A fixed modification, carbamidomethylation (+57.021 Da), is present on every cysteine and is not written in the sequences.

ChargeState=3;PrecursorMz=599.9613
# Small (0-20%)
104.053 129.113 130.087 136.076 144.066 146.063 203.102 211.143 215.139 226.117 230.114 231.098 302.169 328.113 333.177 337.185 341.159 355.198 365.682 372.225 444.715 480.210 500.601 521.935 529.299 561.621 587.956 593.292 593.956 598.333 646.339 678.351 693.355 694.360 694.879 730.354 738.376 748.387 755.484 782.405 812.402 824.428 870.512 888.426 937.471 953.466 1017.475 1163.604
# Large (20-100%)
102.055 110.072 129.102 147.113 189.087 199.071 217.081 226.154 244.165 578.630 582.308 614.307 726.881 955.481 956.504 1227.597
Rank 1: DTEPKPLEGTHLM[Oxidation]GEK
Confidence: secure
PTMs: oxidation on M13; Formula: C76H124N20O28S; Intensity explained: 60%; Bond coverage: 12 of 15; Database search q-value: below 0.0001; Protein match: Ferroportin (Slc40a1, Q9JHI9); Neutral mass: 1796.862 Da
Annotation: 102.055 Imm-E; 104.053 Imm-M; 110.072 Imm-H; 129.102 y1-H2O; 130.087 y1-NH3; 147.113 y1; 189.087 a2; 199.071 b2-H2O; 217.081 b2; 328.113 b3-H2O; 333.177 y3; 337.185 internal EPK-H2O; 355.198 internal EPK; 365.682 y6 2+; 444.715 y8 2+; 480.210 y4; 529.299 y5-CH4SO; 561.621 y15 3+; 578.630 p-CH4SO 3+; 582.308 y11-CH4SO 2+; 593.292 y5; 593.956 p-H2O 3+; 614.307 y11 2+; 678.351 y12 2+; 694.879 y13-CH4SO 2+; 726.881 y13 2+; 730.354 y6; 782.405 y14-H2O 2+; 824.428 y8-CH4SO; 888.426 y8; 953.466 y9-CH4SO; 1017.475 y9; 1163.604 y11-CH4SO; 1227.597 y11

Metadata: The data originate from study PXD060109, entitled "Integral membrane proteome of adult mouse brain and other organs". Sample from Mus musculus. Experimental condition: genotype: wild type; material: spleen; extract: integral membrane fraction (carbonate-extracted); time: adult. Protein digestion was performed with trypsin.